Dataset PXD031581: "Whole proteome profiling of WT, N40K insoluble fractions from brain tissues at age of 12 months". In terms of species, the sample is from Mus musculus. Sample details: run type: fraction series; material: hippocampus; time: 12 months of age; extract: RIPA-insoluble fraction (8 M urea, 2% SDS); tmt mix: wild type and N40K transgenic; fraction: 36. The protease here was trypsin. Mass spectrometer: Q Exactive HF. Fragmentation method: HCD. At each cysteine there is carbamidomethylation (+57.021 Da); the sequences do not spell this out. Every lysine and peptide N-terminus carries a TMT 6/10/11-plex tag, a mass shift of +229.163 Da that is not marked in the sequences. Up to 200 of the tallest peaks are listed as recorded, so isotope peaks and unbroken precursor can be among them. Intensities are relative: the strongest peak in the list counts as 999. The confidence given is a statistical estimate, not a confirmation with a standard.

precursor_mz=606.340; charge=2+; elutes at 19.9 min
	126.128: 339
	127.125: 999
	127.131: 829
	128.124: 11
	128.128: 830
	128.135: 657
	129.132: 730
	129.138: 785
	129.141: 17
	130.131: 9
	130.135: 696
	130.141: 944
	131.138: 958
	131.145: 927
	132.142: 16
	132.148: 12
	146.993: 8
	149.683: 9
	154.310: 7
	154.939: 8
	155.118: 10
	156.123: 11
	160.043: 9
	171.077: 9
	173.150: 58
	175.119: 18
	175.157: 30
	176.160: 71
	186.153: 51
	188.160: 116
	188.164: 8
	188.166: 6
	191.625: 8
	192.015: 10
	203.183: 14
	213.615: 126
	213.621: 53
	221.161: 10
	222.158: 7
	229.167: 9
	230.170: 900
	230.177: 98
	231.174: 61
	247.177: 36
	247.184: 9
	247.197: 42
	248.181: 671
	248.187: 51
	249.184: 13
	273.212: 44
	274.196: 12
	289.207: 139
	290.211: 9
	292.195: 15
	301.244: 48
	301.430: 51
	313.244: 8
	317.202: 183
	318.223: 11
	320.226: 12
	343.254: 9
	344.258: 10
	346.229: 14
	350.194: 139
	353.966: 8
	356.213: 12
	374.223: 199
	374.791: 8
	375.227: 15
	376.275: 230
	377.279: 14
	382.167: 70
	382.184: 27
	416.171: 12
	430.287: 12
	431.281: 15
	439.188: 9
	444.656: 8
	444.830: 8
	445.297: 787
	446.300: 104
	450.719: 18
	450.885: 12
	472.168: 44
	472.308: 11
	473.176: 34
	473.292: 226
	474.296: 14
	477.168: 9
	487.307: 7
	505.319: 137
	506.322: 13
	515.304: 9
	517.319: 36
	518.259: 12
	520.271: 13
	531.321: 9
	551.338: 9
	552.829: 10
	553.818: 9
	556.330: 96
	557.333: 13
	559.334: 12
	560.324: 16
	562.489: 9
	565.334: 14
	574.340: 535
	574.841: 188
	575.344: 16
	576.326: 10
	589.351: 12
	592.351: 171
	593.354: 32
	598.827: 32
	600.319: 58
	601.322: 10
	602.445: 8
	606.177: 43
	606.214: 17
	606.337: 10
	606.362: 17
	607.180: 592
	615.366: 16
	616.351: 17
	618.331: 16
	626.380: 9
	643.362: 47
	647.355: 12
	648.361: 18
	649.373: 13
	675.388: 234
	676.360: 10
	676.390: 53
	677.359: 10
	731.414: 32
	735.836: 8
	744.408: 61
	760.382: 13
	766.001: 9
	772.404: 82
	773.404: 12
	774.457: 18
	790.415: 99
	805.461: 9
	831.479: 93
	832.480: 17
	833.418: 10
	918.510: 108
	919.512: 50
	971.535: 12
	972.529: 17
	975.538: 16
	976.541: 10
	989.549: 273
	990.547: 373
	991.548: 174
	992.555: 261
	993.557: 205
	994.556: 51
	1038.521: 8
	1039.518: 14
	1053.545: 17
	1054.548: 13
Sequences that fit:
#1 SGVM(ox)SEK (confidence 0.95)
Modifications: oxidation on M4; Explained intensity: 71%; Bond coverage: 6 of 6; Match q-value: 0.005; Species: Mus musculus; Neutral mass: 1210.665 Da; Order taken from the database: none
Peak assignments:
reporter ion 127.125
reporter ion 131.138
reporter ion 130.141
reporter ion 131.145
intact tag 230.170
reporter ion 128.128
reporter ion 127.131
a3 445.297
reporter ion 129.138
reporter ion 129.132
reporter ion 130.135
reporter ion 128.135
y3-H2O 574.340
reporter ion 126.128
y4-CH4SO 675.388
y1 376.275
b3 473.292
b2 374.223
b1 317.202
y3 592.351
a1 289.207
y2 505.319
a3 iso1 446.300
b4-CH4SO 556.330
y6-CH4SO 831.479
b6-CH4SO 772.404
intact tag iso1 231.174
y4-CH4SO iso1 676.390
b5-CH4SO 643.362
y3 iso1 593.354
y5-CH4SO 774.457
y6-CH4SO iso1 832.480
reporter ion 129.141
y3-H2O iso1 575.344
reporter ion iso1 132.142
b2 iso1 375.227
a2 346.229
b3 iso1 474.296
y1 iso1 377.279
y2 iso1 506.322
b4-CH4SO iso1 557.333
b6-CH4SO iso1 773.404
b2-H2O 356.213
reporter ion iso1 132.148
reporter ion 128.124
parent++ 606.337
reporter ion 130.131
a1 iso1 290.211
y2-H2O 487.307